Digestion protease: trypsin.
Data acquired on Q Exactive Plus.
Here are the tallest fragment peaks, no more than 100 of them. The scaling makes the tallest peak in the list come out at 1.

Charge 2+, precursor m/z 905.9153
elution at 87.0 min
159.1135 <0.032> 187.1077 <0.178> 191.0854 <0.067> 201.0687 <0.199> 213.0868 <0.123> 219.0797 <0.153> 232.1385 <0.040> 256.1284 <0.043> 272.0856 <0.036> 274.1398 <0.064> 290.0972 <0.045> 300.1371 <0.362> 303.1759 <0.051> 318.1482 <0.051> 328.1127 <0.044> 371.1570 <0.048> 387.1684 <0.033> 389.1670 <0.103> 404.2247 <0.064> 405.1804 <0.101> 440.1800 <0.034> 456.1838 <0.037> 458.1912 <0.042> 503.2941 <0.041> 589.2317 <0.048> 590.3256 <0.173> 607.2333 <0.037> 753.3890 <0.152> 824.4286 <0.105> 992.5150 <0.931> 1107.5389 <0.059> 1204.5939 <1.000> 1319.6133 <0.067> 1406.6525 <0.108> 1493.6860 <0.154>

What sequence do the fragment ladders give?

For the precursor at m/z 905.9153 in charge state 2+, the neutral mass is 1809.816 Da.

y series from the C-terminal end, starting value H2O + H+ (19.018):
y2 232.1385: +213.1207 = perhaps G + R, or N + V (order unknown)
y3 303.1759: +71.0374 = A
y4 404.2247: +101.0488 = T
y5 503.2941: +99.0694 = V
y6 590.3256: +87.0315 = S
y7 753.3890: +163.0634 = Y
y8 824.4286: +71.0396 = A
y10 992.5150: +168.0864 = perhaps A + P (order unknown)
y11 1107.5389: +115.0239 = D
y12 1204.5939: +97.0550 = P
y13 1319.6133: +115.0194 = D
y14 1406.6525: +87.0392 = S
y15 1493.6860: +87.0335 = S
Subtracting the last y ion from MH+: 317.14 = perhaps M + W (order unknown)

b series (read from the N-terminus; start 1.007, a proton):
b2 219.0797: +218.0724 = perhaps A + M(+15.99), or M + S (order unknown)
b3 318.1482: +99.0685 = V
b4 405.1804: +87.0322 = S
b6 607.2333: +202.0529 = perhaps D + S (order unknown)

From these steps alone: [218.0724]VSSDPD[168.0864]AYSVTA[213.1207].

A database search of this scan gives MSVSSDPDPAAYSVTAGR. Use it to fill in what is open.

MS weighs 218.073, for the gap of 218.0724.
PA weighs 168.090, for the gap of 168.0864.
GR weighs 213.123, for the gap of 213.1207.
Total: 1809.820 Da calculated, 1809.816 Da from the precursor.

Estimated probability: 0.99
Peak identities:
internal SV-28 159.1135
internal SV 187.1077
a2 191.0854
b2-18 201.0687
internal DP 213.0868
b2 219.0797
y2 232.1385
internal SVS-18 256.1284
internal SSD-18 272.0856
internal SVS 274.1398
internal SSD 290.0972
b3-18 300.1371
y3 303.1759
b3 318.1482
internal DPD 328.1127
b4-18 387.1684
internal VSSD 389.1670
y4 404.2247
b4 405.1804
y5 503.2941
b6-18 589.2317
y6 590.3256
b6 607.2333
y7 753.3890
y8 824.4286
y10 992.5150
y11 1107.5389
y12 1204.5939
y13 1319.6133
y14 1406.6525
y15 1493.6860